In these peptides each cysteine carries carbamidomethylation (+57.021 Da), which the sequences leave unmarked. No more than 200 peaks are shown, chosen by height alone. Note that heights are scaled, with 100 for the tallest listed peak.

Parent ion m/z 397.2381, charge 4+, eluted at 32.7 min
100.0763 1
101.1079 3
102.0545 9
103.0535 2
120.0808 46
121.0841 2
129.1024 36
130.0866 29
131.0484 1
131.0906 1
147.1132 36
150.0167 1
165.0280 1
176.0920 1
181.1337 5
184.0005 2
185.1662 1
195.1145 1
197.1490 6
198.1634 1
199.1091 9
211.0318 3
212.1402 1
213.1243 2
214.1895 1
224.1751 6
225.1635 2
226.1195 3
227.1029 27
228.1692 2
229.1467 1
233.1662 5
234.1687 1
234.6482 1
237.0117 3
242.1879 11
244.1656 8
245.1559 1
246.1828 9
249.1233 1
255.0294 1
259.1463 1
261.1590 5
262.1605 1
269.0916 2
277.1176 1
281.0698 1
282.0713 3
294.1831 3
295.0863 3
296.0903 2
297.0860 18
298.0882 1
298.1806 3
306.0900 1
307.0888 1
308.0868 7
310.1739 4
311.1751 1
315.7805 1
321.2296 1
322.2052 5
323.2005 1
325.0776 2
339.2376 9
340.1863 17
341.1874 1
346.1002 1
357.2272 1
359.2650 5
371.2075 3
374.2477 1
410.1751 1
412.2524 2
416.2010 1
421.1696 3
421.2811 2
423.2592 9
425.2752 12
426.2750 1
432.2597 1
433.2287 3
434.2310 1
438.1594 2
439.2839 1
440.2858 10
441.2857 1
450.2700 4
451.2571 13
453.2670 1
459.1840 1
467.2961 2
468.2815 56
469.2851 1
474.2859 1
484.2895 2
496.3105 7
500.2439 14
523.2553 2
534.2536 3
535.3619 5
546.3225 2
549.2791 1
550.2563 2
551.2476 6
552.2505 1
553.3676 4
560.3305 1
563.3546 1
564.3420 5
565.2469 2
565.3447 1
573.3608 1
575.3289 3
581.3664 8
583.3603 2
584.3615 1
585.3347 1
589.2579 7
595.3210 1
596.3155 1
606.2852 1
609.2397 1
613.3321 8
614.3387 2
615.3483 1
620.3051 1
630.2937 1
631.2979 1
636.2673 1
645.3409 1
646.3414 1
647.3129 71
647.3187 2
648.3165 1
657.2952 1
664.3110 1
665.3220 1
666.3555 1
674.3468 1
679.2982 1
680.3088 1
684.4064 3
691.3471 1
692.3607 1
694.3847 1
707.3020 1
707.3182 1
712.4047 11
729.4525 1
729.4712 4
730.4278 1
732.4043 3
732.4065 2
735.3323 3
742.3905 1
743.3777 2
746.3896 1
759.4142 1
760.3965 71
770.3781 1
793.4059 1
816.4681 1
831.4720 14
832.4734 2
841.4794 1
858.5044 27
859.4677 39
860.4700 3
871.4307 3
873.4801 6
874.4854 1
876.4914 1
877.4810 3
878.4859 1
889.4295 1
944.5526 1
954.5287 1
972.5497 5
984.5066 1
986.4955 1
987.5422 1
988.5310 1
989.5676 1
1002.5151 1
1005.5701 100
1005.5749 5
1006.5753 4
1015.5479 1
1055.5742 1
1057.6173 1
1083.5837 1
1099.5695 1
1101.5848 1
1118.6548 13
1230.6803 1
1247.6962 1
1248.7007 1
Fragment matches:
147.11 y1
246.18 y2
359.27 y3
474.29 y4
573.36 y5
729.47 y6
858.50 y7
1005.57 y8
1118.65 y9
1247.70 y10
242.19 b2
339.24 b3
468.28 b4
234.65 b4(2+)
581.37 b5
129.10 y1-H2O
130.09 y1-NH3
228.17 y2-H2O
841.48 y7-NH3
1230.68 y10-NH3
224.18 b2-H2O
225.16 b2-NH3
321.23 b3-H2O
450.27 b4-H2O
451.26 b4-NH3
563.35 b5-H2O
564.34 b5-NH3
101.11 a1
214.19 a2
440.29 a4
553.37 a5
340.19 LPE internal
484.29 RVDI internal
500.24 ERVD internal
102.05 immonium E
120.08 immonium F
121.08 immonium F M+1
131.09 y1-NH3 M+1
341.19 LPE internal M+1
441.29 a4 M+1
469.29 b4 M+1
565.34 b5-NH3 M+1
1006.58 y8 M+1
1248.70 y10 M+1
Suggested sequence: KLPEIFERVDIVK
P(correct): 0.99
Next best: -
Modifications: none | Chemical formula: C74H124N18O20 | Calculated mass: 1584.9239 Da | Mass error: -0.4 ppm | Explained intensity: 39% | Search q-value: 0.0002 | Protein: Protein SIEVE ELEMENT OCCLUSION B (E6C27_scaffold501G001880, A0A5A7V141) | Species: Cucumis melo

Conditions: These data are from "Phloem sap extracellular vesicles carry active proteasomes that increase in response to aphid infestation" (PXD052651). Organism of origin: Cucumis melo var. momordica. The proteins were cleaved with trypsin. MS/MS acquired on TripleTOF 5600.